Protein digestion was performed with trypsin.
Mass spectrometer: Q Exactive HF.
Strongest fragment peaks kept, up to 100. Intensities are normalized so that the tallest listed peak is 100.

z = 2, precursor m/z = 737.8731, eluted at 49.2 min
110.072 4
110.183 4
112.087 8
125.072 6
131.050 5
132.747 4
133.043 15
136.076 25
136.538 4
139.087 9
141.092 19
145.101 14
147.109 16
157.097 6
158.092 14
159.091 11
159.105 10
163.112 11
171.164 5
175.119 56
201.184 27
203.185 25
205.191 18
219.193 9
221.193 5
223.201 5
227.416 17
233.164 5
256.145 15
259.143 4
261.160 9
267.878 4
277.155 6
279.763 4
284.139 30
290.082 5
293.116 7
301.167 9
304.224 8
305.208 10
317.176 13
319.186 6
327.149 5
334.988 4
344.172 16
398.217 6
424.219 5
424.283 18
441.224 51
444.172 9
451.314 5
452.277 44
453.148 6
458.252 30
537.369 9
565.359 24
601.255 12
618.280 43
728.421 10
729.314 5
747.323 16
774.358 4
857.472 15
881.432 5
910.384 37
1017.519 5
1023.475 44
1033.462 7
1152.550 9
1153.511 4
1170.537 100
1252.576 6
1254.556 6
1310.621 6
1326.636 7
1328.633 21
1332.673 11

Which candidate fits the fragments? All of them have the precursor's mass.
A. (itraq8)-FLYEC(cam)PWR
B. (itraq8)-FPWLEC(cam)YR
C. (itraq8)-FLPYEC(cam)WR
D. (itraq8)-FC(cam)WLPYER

Candidate A, (itraq8)-FLYEC(cam)PWR. Matching b and y ions: 11 for A, 3 for B, 5 for C and 3 for D.

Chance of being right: 99%
Peak annotations: y1+ at 175.119 | y3+ at 458.252 | y4+ at 618.280 | y5+ at 747.323 | y6+ at 910.384 | y7+ at 1023.475 | b1+ at 452.277 | b2+ at 565.359 | b3+ at 728.421 | b4+ at 857.472 | b5+ at 1017.519 | y1-NH3+ at 158.092 | y2-NH3+ at 344.172 | y3-NH3+ at 441.224 | y4-NH3+ at 601.255 | y5-H2O+ at 729.314 | a1+ at 424.283 | a2+ at 537.369 | int PW-CO at 256.145 | int LY at 277.155 | int PW at 284.139 | int EC(cam) at 290.082 | int C(cam)PW at 444.172 | immonium R-NH3 at 112.087 | immonium C(cam) at 133.043 | immonium Y at 136.076 | immonium W at 159.091